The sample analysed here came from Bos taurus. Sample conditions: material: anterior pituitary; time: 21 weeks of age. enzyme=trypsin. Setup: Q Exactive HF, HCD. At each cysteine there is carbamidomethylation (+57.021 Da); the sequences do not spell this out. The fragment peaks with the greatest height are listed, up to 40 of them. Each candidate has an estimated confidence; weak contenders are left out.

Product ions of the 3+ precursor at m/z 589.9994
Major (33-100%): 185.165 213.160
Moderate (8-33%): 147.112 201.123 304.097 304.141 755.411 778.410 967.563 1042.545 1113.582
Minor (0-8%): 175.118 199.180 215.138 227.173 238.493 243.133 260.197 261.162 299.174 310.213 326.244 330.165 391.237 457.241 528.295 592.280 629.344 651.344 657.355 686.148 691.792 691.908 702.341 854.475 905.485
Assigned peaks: 147.112 y1, 185.165 a2, 199.180 int LL-CO, 201.123 int SI, 213.160 b2, 215.138 int LT, 227.173 int LL, 243.133 int LE, 260.197 y2, 326.244 b3, 330.165 int LES, 391.237 y3, 528.295 y4, 629.344 y5, 657.355 y11^2+, 778.410 y13^2+, 905.485 y7, 1042.545 y8, 1113.582 y9
Best candidate: VLLESIAHYLTHMLK (0.99)
Modifications: none
Error: +0.6 ppm
Matched intensity: 71%
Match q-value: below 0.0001
Source protein: Cysteine--tRNA ligase, cytoplasmic (CARS1, A0AAF6DLF4)
Location: 637-651
Species: Bos taurus
Order not shown by the fragments: V1-L2, S5-I6, Y9-L10